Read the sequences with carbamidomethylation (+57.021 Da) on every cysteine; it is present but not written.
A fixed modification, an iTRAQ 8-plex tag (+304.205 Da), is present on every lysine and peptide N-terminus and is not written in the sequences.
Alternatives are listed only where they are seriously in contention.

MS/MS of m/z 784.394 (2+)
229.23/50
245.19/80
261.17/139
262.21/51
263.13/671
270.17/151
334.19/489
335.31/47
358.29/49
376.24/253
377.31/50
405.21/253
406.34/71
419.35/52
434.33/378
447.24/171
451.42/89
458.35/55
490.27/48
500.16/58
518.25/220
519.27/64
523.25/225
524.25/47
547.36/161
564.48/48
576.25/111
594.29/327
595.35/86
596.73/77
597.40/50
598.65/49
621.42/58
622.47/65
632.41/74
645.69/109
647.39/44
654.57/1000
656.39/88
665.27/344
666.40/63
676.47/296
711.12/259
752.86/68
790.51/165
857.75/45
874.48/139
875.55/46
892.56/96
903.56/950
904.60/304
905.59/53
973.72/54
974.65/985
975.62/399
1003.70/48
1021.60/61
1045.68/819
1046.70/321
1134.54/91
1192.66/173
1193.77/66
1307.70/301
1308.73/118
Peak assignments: 261.17 y2, 358.29 y3-H2O, 376.24 y3, 377.31 y3 13C, 434.33 b1, 523.25 y4, 524.25 y4 13C, 547.36 b2, 576.25 y5-H2O, 594.29 y5, 595.35 y5 13C, 647.39 y6-H2O, 665.27 y6, 666.40 y6 13C, 676.47 b3, 790.51 b4, 874.48 y8-H2O, 892.56 y8, 903.56 b5, 904.60 b5 13C, 974.65 b6, 975.62 b6 13C, 1021.60 y9, 1045.68 b7, 1046.70 b7 13C, 1134.54 y10, 1192.66 b8, 1193.77 b8 13C, 1307.70 b9, 1308.73 b9 13C
Peptide matches:
  ELENLAAM[Oxidation]DLE (confidence 99%)
Termini: one end was not made by the enzyme | Order not shown by the fragments: L10-E11

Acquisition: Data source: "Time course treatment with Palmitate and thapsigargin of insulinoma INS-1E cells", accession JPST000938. Origin (species): Rattus rattus. Recorded for this sample: material: INS-1E insulinoma cells; strain: INS-1E. Digested with trypsin. Fragmentation was carried out by CID, with LTQ Orbitrap Velos as the instrument. Fragment masses are of low resolution, good to about 0.5 m/z.